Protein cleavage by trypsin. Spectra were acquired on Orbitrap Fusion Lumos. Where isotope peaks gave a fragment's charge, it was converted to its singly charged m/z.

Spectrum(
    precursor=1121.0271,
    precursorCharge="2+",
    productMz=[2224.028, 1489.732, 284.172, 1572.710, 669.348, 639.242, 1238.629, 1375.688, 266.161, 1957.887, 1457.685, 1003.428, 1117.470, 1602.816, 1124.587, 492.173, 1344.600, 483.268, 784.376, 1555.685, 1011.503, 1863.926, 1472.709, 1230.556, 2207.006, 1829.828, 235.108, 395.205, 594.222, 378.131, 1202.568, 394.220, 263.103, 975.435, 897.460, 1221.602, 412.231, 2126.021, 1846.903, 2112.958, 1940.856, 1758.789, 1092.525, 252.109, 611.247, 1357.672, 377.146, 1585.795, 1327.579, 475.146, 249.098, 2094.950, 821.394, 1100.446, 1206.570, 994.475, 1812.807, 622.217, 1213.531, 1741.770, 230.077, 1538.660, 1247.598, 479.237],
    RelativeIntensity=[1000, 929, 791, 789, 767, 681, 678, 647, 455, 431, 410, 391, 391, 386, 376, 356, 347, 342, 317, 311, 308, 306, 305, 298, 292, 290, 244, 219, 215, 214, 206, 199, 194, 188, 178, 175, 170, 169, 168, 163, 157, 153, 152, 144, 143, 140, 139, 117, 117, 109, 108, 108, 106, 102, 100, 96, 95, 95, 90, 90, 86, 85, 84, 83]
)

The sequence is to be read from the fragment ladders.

Given a precursor m/z of 1121.0271 and a charge of 2+, the neutral mass equals 2240.040 Da.

The y series is read from the C-terminus and starts from water plus a proton (19.018):
y2 284.172: +265.154 = a gap (could be H + K, in either order)
y3 412.231: +128.059 = Q
y4 483.268: +71.037 = A
y5 669.348: +186.080 = W
y6 784.376: +115.028 = D
y7 897.460: +113.084 = L/I
y8 1011.503: +114.043 = N
y9 1124.587: +113.084 = L/I
y10 1238.629: +114.042 = N
y11 1375.688: +137.059 = H
y12 1489.732: +114.044 = N
y13 1602.816: +113.084 = L/I
y15 1863.926: +261.110 = a gap (could be F + N, in either order)
y17 2126.021: +262.095 = a gap (could be D + F, or M + M, in either order)
Gap from the last y ion to MH+: 115.03 = D

The b-ion series, read from the N-terminus, with a start of 1.007 (one proton):
b2 263.103: +262.096 = a gap (could be D + F, or M + M, in either order)
b3 378.131: +115.028 = D
b4 492.173: +114.042 = N
b5 639.242: +147.069 = F
b? 1003.428: +364.186 = residues left unassigned
b? 1117.470: +114.042 = N
b? 1230.556: +113.086 = L/I
b? 1344.600: +114.044 = N
b? 1457.685: +113.085 = L/I
b? 1572.710: +115.025 = D
b? 1758.789: +186.079 = W
b? 1829.828: +71.039 = A
b? 1957.887: +128.059 = Q
b? 2094.950: +137.063 = H
MH+ minus water minus the last b ion: 128.09 = K

Between the cleavages of b 263.103 and y 2126.021, by the precursor mass: 147.07 = F

The peptide DFDNFINHNLNLDWAQHK is the match, with a theoretical mass of 2240.040 Da. Telling L from I takes more than these masses.

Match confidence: 0.99
Annotation:
m/z 230.08: int. DN
m/z 235.11: a2
m/z 252.11: int. NH
m/z 263.10: b2
m/z 266.16: y2-H2O
m/z 284.17: y2
m/z 377.15: int. FDN
m/z 378.13: b3
m/z 394.22: y3-H2O
m/z 395.21: y3-NH3
m/z 412.23: y3
m/z 475.15: b4-NH3
m/z 479.24: int. INHN
m/z 483.27: y4
m/z 492.17: b4
m/z 611.25: a5
m/z 622.22: b5-NH3
m/z 639.24: b5
m/z 669.35: y5
m/z 784.38: y6
m/z 897.46: y7
m/z 975.44: a8
m/z 994.48: y8-NH3
m/z 1003.43: b8
m/z 1011.50: y8
m/z 1100.45: b9-NH3
m/z 1117.47: b9
m/z 1124.59: y9
m/z 1202.57: a10
m/z 1213.53: b10-NH3
m/z 1221.60: y10-NH3
m/z 1230.56: b10
m/z 1238.63: y10
m/z 1327.58: b11-NH3
m/z 1344.60: b11
m/z 1357.67: y11-H2O
m/z 1375.69: y11
m/z 1457.69: b12
m/z 1472.71: y12-NH3
m/z 1489.73: y12
m/z 1555.69: b13-NH3
m/z 1572.71: b13
m/z 1585.80: y13-NH3
m/z 1602.82: y13
m/z 1741.77: b14-NH3
m/z 1758.79: b14
m/z 1812.81: b15-NH3
m/z 1829.83: b15
m/z 1846.90: y15-NH3
m/z 1863.93: y15
m/z 1940.86: b16-NH3
m/z 1957.89: b16
m/z 2094.95: b17
m/z 2126.02: y17